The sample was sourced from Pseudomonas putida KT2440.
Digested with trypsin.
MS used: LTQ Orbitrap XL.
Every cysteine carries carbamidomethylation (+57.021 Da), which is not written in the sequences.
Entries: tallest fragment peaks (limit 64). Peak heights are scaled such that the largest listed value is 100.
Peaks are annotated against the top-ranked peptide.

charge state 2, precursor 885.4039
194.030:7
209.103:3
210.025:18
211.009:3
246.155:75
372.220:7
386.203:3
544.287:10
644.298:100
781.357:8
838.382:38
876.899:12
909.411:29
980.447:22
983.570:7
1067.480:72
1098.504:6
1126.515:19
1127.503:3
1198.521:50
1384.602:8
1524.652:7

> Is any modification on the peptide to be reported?
No, none to report.

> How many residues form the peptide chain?
17 residues long.

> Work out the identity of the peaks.
246.16 [y2], 386.20 [b4], 644.30 [y6], 781.36 [y7], 838.38 [y8], 876.90 [precursor-NH3 2+], 909.41 [y9], 980.45 [y10], 1067.48 [y11], 1126.52 [b11], 1198.52 [y12], 1384.60 [y13], 1524.65 [b15]

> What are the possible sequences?
LSANWMSAAGHPGEDAR
P(correct): 0.99

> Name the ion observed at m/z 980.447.
m/z 980.447 is y10: the last 10 residues (AAGHPGEDAR), charge 1+.